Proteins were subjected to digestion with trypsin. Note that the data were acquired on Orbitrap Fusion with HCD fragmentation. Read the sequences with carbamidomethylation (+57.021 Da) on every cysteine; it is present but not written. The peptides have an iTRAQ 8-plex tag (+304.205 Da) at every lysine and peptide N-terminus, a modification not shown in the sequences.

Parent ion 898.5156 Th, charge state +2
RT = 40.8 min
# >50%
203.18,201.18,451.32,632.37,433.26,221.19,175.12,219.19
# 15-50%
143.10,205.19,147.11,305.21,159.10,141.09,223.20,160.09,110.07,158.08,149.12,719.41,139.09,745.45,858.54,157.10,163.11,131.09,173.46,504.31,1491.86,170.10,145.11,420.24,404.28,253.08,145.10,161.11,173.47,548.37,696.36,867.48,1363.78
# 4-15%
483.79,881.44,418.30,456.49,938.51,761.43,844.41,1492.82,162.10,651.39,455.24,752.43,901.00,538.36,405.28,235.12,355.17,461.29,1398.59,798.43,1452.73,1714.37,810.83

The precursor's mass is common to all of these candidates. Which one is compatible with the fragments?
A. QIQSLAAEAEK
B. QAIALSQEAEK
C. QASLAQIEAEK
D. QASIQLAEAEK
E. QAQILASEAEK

Selected: E, QAQILASEAEK.

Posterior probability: 99%
Peak identities:
ion	m/z
y1	451.32
y3	651.39
y5	867.48
y6	938.51
y10	1363.78
b1	433.26
b2	504.31
b3	632.37
b4	745.45
b5	858.54
a1	405.28